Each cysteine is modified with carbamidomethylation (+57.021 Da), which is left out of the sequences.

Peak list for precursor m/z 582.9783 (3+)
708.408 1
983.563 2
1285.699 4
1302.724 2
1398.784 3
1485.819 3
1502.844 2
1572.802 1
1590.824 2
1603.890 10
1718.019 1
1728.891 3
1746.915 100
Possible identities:
1) (fo)-DTSLYRPALEELRR, probability 0.40
2) anything else, probability 0.60
Neutral mass: 1745.913 Da
Peak annotations: y_11^2+ (708.41); y_8 (983.56); y_10-NH3 (1285.70); y_10 (1302.72); y_11-NH3 (1398.78); y_12-NH3 (1485.82); y_12 (1502.84); b_13 (1572.80); y_13 (1603.89); precursor (1746.92)

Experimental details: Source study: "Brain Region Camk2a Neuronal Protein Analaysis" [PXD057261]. Material from Mus musculus was analysed. Recorded for this sample: extract: BONCAT-labelled protein enrichment (DBCO beads). The protease here was trypsin. Acquisition instrument: timsTOF Pro.